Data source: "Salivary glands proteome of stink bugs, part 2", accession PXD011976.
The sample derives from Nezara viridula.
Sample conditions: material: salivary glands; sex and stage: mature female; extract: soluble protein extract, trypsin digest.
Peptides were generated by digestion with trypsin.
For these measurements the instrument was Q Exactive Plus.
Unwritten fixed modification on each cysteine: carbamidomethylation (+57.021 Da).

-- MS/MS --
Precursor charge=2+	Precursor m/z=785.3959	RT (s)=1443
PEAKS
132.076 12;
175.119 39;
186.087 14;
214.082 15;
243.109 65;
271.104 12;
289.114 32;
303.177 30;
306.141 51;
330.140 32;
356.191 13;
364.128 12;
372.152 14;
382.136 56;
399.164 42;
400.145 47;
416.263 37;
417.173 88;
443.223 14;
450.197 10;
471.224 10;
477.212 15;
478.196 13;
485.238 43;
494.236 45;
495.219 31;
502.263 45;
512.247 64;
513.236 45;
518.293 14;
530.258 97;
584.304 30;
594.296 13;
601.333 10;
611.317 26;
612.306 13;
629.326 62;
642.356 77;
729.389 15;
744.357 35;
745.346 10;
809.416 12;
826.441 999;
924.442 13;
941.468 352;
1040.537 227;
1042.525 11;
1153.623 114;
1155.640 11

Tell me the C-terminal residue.
Arginine (R)

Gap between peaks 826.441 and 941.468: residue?
Gap 115.027: aspartate (D), residue mass 115.027.

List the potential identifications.
SSGGQLVDPSPEIQR
Certainty: confident, 99%

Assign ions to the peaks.
y1	175.119
internal-GQ	186.087
b3-H2O	214.082
internal-GGQ	243.109
b4-H2O	271.104
b4	289.114
y2	303.177
internal-SGGQ	330.140
internal-GGQL	356.191
b5-H2O	399.164
b5-NH3	400.145
y3	416.263
b5	417.173
a6	502.263
b6-H2O	512.247
b6	530.258
a7	601.333
b7-H2O	611.317
b7	629.326
y5	642.356
y6	729.389
b8	744.357
y7-NH3	809.416
y7	826.441
y8-NH3	924.442
y8	941.468
y9	1040.537
y10	1153.623

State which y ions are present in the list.
y1, y2, y3, y5, y6, y7, y8, y9 and y10.

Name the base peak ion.
For m/z 826.441, the assignment is y7: the last 7 residues (PSPEIQR), charge 1+.

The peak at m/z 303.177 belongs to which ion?
m/z 303.177 is assigned as y2, that is, the last 2 residues (QR), charge 1+.